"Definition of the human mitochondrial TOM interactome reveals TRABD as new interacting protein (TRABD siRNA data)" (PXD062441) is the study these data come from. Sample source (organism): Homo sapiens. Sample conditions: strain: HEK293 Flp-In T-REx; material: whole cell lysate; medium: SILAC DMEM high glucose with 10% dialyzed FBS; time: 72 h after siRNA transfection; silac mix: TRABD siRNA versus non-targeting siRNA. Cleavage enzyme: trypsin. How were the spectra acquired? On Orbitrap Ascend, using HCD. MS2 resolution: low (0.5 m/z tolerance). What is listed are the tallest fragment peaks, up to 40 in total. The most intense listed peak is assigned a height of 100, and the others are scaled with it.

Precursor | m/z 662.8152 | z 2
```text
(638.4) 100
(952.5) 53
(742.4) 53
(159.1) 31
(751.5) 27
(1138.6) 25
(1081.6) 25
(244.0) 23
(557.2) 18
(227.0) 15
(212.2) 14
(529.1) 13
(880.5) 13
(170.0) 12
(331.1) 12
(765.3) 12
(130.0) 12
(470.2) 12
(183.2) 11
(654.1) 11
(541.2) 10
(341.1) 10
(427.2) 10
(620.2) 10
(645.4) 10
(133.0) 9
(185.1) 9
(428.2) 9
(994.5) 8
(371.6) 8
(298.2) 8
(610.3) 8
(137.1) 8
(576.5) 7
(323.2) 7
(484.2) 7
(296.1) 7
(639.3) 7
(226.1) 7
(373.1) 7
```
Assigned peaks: 638.4 (y6), 751.5 (y7), 1138.6 (y11), 1081.6 (y10), 244.0 (b2), 557.2 (b5-17), 212.2 (y2), 880.5 (y8), 331.1 (b3), 470.2 (y4), 654.1 (parent-18(2+)), 541.2 (y5), 341.1 (y3), 427.2 (b4-18), 620.2 (y6-18), 994.5 (y9), 137.1 (y1-18), 323.2 (y3-18), 639.3 (y6 M+1), 226.1 (b2-18)
Candidate sequences:
  WGSNELPAEEGK[Label:13C(6)15N(2)] | almost certain, 99%
Modifications: a heavy SILAC label on K12
Precursor mass error: -2.1 ppm
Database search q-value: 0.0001
Source protein: Sarcoplasmic/endoplasmic reticulum calcium ATPase 2 (ATP2A2, P16615)
Position in protein: 36-47
Protein's organism: Homo sapiens
Stretches of unproven order: G11-K12